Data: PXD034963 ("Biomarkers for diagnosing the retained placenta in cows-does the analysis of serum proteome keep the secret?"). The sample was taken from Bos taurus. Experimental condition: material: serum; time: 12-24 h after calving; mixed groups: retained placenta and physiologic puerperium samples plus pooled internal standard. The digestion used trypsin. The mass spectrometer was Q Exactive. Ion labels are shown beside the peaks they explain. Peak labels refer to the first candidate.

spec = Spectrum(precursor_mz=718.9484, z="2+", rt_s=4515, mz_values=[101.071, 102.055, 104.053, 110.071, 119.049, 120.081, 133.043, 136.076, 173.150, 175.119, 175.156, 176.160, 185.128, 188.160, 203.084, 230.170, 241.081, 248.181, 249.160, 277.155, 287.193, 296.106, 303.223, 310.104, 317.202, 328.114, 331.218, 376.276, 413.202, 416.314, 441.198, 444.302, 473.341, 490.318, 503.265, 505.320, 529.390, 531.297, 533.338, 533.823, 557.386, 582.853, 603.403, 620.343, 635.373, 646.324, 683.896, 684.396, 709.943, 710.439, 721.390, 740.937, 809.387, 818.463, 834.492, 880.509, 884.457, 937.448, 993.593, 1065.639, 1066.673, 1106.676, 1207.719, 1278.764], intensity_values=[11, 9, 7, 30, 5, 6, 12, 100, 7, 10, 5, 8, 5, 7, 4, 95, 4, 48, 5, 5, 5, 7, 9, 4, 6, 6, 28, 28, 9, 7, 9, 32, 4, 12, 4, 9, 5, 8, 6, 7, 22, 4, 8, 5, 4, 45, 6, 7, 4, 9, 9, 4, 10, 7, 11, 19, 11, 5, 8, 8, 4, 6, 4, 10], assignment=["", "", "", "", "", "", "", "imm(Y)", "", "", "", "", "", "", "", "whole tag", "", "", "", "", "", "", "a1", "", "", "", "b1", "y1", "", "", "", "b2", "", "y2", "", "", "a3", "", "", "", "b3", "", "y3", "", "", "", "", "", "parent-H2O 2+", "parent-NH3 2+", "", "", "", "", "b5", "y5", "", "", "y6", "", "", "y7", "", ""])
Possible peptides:
1. [TMT6plex]-TLIYNLNK[TMT6plex] - 99%
Chemical formula: C61[13C]8H115N13[15N]2O17
Theoretical neutral mass: 1435.8804 Da
Matched intensity: 48%
Protein's organism: Bos taurus
Measured neutral mass: 1435.882 Da
Order not fixed by the main ion series: Y4-N5